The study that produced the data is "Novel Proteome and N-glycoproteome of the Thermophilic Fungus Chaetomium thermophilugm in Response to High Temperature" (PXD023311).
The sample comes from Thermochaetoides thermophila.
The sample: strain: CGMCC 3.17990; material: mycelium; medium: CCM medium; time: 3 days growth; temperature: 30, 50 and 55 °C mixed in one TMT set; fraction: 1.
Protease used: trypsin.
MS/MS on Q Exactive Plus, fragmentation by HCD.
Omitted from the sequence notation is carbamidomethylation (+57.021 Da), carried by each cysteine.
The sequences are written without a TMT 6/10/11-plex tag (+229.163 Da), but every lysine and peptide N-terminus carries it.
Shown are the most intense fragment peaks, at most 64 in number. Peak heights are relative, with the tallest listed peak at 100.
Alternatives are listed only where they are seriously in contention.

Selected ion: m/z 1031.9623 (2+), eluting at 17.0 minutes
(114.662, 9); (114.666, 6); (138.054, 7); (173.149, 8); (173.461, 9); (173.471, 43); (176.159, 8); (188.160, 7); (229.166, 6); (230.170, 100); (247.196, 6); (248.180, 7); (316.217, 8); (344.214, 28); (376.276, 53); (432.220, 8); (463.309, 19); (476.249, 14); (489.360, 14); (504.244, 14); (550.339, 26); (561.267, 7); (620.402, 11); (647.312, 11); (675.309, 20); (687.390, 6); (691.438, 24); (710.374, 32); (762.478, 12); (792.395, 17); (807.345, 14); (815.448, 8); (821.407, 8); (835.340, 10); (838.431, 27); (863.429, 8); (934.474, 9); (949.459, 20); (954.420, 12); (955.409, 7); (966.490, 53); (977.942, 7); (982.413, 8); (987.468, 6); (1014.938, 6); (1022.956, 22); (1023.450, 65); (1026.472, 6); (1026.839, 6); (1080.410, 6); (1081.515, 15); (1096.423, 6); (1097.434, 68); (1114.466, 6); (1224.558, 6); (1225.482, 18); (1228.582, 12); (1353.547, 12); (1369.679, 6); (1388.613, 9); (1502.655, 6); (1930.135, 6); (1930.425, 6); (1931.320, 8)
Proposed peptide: NCGNCFDQQCSSK [99%]
Modifications: only the fixed ones; Error: +1.4 ppm; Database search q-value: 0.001; From protein: Vacuolar protein sorting-associated protein 27 (CTHT_0044300, G0S926); Organism: Chaetomium thermophilum; Stretches of unproven order: none
Fragment ions:
(114.662, 9) none; (114.666, 6) none; (138.054, 7) none; (173.149, 8) none; (173.461, 9) none; (173.471, 43) none; (176.159, 8) none; (188.160, 7) none; (229.166, 6) none; (230.170, 100) intact tag; (247.196, 6) none; (248.180, 7) none; (316.217, 8) a1; (344.214, 28) b1; (376.276, 53) y1; (432.220, 8) none; (463.309, 19) y2; (476.249, 14) a2; (489.360, 14) none; (504.244, 14) b2; (550.339, 26) y3; (561.267, 7) b3; (620.402, 11) none; (647.312, 11) a4; (675.309, 20) b4; (687.390, 6) none; (691.438, 24) none; (710.374, 32) y4; (762.478, 12) none; (792.395, 17) none; (807.345, 14) a5; (815.448, 8) none; (821.407, 8) y5-NH3; (835.340, 10) b5; (838.431, 27) y5; (863.429, 8) none; (934.474, 9) none; (949.459, 20) y6-NH3; (954.420, 12) a6; (955.409, 7) none; (966.490, 53) y6; (977.942, 7) none; (982.413, 8) b6; (987.468, 6) none; (1014.938, 6) none; (1022.956, 22) precursor-H2O++; (1023.450, 65) precursor-NH3++; (1026.472, 6) none; (1026.839, 6) none; (1080.410, 6) b7-NH3; (1081.515, 15) y7; (1096.423, 6) none; (1097.434, 68) b7; (1114.466, 6) none; (1224.558, 6) none; (1225.482, 18) b8; (1228.582, 12) y8; (1353.547, 12) b9; (1369.679, 6) none; (1388.613, 9) y9; (1502.655, 6) y10; (1930.135, 6) none; (1930.425, 6) none; (1931.320, 8) none